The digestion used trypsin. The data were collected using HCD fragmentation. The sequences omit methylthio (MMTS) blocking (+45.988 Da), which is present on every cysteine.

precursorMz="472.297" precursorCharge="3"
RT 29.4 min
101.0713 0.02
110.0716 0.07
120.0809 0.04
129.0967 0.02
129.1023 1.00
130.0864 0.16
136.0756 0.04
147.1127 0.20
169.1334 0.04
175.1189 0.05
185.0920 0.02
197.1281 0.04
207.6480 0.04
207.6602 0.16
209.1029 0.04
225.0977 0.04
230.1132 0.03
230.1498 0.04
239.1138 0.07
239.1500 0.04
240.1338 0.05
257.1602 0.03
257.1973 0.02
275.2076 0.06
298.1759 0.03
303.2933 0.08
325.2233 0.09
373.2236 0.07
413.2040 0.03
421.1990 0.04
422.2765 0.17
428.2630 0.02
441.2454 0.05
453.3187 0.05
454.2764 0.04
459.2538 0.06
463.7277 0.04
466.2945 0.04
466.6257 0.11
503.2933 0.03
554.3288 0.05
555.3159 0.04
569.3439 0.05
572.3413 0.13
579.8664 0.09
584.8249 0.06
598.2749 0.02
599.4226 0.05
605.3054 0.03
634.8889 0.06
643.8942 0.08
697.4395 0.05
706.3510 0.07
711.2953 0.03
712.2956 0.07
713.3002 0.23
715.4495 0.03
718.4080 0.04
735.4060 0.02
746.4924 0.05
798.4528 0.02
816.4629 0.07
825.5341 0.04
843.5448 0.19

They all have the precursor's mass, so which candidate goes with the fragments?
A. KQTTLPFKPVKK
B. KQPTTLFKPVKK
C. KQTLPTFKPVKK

The peptide is KQTTLPFKPVKK (A).

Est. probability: 99%
Annotated peaks:
| m/z | ion |
|---|---|
| 101.0713 | Q immonium |
| 120.0809 | b(2)-H2O++ |
| 129.1023 | y(1)-H2O+ |
| 130.0864 | y(1)-NH3+ |
| 147.1127 | y(1)+ |
| 239.1500 | b(2)-H2O+ |
| 240.1338 | b(2)-NH3+ |
| 257.1602 | b(2)+ |
| 257.1973 | y(2)-H2O+ |
| 275.2076 | y(2)+ |
| 325.2233 | internal-KPV |
| 373.2236 | internal-PFK |
| 422.2765 | y(7)++ |
| 441.2454 | b(4)-H2O+ |
| 453.3187 | y(4)-H2O+ |
| 459.2538 | b(4)+ |
| 466.2945 | parent-H2O+++ |
| 466.6257 | parent-NH3+++ |
| 554.3288 | b(5)-H2O+ |
| 555.3159 | b(5)-NH3+ |
| 569.3439 | internal-PFKPV |
| 572.3413 | b(5)+ |
| 579.8664 | y(10)++ |
| 599.4226 | y(5)+ |
| 634.8889 | b(11)++ |
| 643.8942 | y(11)++ |
| 697.4395 | internal-PFKPVK |
| 746.4924 | y(6)+ |
| 798.4528 | b(7)-H2O+ |
| 816.4629 | b(7)+ |
| 843.5448 | y(7)+ |